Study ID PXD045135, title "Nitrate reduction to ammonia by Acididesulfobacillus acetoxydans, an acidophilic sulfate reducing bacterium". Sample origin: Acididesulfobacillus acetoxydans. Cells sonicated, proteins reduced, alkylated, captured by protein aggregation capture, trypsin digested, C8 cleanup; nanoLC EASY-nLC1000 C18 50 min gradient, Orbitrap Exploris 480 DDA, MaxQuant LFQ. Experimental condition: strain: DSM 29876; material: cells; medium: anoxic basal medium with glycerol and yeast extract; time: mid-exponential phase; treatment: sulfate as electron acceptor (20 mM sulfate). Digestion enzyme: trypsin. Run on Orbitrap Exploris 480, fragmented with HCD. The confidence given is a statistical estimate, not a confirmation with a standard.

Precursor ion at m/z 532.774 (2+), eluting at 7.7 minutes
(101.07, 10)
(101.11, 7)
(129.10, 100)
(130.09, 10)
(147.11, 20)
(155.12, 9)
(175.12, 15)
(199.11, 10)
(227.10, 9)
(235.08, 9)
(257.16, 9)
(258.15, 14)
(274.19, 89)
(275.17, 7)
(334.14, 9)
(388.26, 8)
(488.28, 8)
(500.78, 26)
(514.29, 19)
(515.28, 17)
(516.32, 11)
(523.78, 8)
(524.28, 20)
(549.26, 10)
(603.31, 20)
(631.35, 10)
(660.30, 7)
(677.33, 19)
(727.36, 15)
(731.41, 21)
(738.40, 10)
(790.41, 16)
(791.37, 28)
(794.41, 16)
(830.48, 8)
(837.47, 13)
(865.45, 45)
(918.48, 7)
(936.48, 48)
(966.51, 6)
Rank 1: M[Oxidation]SVKDVDVR (confidence 99%)
Chemical formula: C43H77N13O16S
Calculated monoisotopic mass: 1063.5332 Da
Matched intensity: 35%
Cleavages seen: 6 of 8
Protein match: Phosphoglycerate kinase (pgk, A0A8S0WDY2)
Observed mass: 1063.533 Da
Peaks accounted for: 101.11 [Imm-K], 175.12 [y1], 235.08 [b2], 257.16 [y2-NH3], 274.19 [y2], 488.28 [y4], 500.78 [precursor-CH4SO(2+)], 523.78 [precursor-H2O(2+)], 603.31 [y5], 727.36 [b7-CH4SO], 731.41 [y6], 791.37 [b7], 830.48 [y7]